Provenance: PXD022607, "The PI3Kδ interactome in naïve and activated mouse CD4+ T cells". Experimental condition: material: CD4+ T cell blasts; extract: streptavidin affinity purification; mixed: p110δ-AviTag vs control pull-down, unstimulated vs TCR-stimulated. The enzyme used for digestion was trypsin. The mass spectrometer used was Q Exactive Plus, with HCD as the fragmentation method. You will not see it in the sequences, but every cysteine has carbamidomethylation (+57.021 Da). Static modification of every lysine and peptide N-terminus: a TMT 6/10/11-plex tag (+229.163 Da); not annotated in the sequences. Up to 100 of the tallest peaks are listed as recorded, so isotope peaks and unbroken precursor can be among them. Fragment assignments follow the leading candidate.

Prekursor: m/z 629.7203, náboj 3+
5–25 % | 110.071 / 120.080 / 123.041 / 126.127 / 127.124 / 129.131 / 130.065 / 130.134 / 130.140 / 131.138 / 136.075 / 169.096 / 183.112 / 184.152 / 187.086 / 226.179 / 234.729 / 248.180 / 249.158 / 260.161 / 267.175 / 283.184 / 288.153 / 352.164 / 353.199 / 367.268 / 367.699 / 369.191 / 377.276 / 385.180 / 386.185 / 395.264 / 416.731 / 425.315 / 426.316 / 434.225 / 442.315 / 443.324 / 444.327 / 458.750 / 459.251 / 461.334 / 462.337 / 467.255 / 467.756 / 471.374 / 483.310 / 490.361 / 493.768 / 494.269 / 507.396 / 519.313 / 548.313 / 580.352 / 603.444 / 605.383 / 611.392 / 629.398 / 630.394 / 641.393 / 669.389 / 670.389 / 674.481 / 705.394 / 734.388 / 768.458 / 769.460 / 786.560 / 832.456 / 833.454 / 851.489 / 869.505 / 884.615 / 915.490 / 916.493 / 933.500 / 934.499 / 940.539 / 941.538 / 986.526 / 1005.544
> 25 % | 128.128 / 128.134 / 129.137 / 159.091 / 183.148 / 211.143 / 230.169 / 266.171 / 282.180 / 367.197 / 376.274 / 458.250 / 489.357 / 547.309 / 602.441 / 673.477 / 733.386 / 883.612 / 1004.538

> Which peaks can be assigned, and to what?
| m/z | ion |
|---|---|
| 376.274 | y1 |
| 489.357 | y2 |
| 602.441 | y3 |
| 673.477 | y4 |
| 786.560 | y5 |
| 883.612 | y6 |
| 442.315 | y6++ |
| 434.225 | b2 |
| 547.309 | b3 |
| 733.386 | b4 |
| 832.456 | b5 |
| 933.500 | b6 |
| 1004.538 | b7 |
| 483.310 | b3-CH4SO |
| 669.389 | b4-CH4SO |
| 768.458 | b5-CH4SO |
| 869.505 | b6-CH4SO |
| 915.490 | b6-H2O |
| 940.539 | b7-CH4SO |
| 986.526 | b7-H2O |
| 519.313 | a3 |
| 705.394 | a4 |
| 282.180 | API internal |
| 395.264 | PIAL internal |
| 159.091 | immonium W |
| 230.169 | whole tag |
| 126.127 | tag reporter |
| 127.124 | tag reporter |
| 128.128 | tag reporter |
| 128.134 | tag reporter |
| 129.131 | tag reporter |
| 129.137 | tag reporter |
| 130.134 | tag reporter |
| 130.140 | tag reporter |
| 131.138 | tag reporter |
| 283.184 | API internal isotope |
| 377.276 | y1 isotope |
| 490.361 | y2 isotope |
| 548.313 | b3 isotope |
| 603.444 | y3 isotope |
| 670.389 | b4-CH4SO isotope |
| 674.481 | y4 isotope |
| 734.388 | b4 isotope |
| 769.460 | b5-CH4SO isotope |
| 833.454 | b5 isotope |
| 884.615 | y6 isotope |
| 916.493 | b6-H2O isotope |
| 934.499 | b6 isotope |
| 941.538 | b7-CH4SO isotope |
| 1005.544 | b7 isotope |

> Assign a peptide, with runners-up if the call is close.
M[Oxidation]GLWVTAPIALLK (almost certain)

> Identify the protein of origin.
CDP-diacylglycerol--inositol 3-phosphatidyltransferase (Cdipt, Q8VDP6), residues 174 to 186.

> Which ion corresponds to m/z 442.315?
Identity of m/z 442.315: y6++ - the last 6 residues (PIALLK), charge 2+.

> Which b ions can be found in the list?
b2, b3, b4, b5, b6 and b7.